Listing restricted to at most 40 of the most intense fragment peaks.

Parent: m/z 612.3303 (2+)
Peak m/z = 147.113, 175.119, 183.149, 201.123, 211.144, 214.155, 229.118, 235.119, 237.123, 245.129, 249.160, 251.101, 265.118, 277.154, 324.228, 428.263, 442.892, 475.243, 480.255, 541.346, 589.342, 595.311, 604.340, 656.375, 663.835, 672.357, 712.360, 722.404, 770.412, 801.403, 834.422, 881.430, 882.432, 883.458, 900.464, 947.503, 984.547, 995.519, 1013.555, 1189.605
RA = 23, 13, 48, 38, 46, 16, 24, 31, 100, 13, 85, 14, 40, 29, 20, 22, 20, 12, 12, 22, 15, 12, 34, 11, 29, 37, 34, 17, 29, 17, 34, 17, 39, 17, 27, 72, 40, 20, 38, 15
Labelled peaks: a2 = 249.16; y9 = 947.50; y6-H2O = 672.36; y8 = 834.42; b2 = 277.15; y1 = 147.11
Candidate peptides: {"YILGSIVDSEK": "90%"}
Calculated monoisotopic mass: 1222.6445 Da; Mass error: +1.2 ppm; Intensity explained: 24%; Bonds covered: 3 of 10; Protein: Rho guanine nucleotide exchange factor 10 (ARHGEF10, E1BH05); Organism: Bos taurus; Neutral mass: 1222.646 Da

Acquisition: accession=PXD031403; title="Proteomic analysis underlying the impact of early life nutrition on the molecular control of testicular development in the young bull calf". The sample is from Bos taurus. Conditions of this sample: material: testes parenchyma. The proteins were cleaved with trypsin. Instrument and fragmentation method: Q Exactive, HCD.